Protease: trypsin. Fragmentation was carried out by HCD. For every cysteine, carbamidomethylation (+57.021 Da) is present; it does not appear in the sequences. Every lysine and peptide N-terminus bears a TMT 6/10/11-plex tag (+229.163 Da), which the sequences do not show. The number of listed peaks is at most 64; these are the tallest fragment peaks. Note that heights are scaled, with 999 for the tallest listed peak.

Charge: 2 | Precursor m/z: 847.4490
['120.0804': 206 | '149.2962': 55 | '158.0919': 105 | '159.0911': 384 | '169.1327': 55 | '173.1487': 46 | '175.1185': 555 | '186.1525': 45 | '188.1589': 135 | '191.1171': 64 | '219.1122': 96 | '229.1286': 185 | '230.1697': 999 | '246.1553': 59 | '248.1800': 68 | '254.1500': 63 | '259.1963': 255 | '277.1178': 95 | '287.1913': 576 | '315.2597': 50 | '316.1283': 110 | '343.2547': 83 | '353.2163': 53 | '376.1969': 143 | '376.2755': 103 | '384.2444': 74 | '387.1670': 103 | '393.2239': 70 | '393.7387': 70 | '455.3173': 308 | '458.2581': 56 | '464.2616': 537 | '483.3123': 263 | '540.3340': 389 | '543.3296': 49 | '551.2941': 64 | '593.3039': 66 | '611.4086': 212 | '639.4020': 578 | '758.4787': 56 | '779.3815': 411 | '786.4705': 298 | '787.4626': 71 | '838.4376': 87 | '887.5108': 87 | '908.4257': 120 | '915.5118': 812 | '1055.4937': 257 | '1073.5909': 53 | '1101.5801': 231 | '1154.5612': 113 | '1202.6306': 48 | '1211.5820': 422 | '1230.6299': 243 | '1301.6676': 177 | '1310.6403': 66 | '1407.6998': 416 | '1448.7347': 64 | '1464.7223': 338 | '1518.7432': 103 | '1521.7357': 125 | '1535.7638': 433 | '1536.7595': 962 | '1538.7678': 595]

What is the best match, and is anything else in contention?
* GPVGVFEWEAFAR, secure

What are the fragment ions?
y1: 175.1185
y2: 246.1553
y3: 393.2239
y4: 464.2616
y5: 593.3039
y6: 779.3815
y7: 908.4257
y8: 1055.4937
y9: 1154.5612
y10: 1211.5820
y11: 1310.6403
y12: 1407.6998
b1: 287.1913
b2: 384.2444
b3: 483.3123
b4: 540.3340
b5: 639.4020
b6: 786.4705
b7: 915.5118
b9: 1230.6299
b10: 1301.6676
b11: 1448.7347
y1-NH3: 158.0919
y2-NH3: 229.1286
y3-NH3: 376.1969
a1: 259.1963
a3: 455.3173
a5: 611.4086
a6: 758.4787
p-H2O²⁺: 838.4376
int(AF-CO): 191.1171
int(AF): 219.1122
int(PVG): 254.1500
int(FE): 277.1178
int(EW): 316.1283
int(PVGV): 353.2163
int(WEA): 387.1670
immonium F: 120.0804
immonium W: 159.0911
cleaved tag: 230.1697

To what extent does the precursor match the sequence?
Theoretical m/z = 847.4486, thus error = +0.5 ppm.

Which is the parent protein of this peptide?
Phosphoglycerate kinase 1 (PGK1, P00558, Homo sapiens), residues 338 to 350; the same sequence is also encoded elsewhere (other genes: 1).

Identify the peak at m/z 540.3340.
That's b4 at m/z 540.3340, in other words the first 4 residues (GPVG), charge 1+.

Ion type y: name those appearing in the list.
y1, y2, y3, y4, y5, y6, y7, y8, y9, y10, y11 and y12.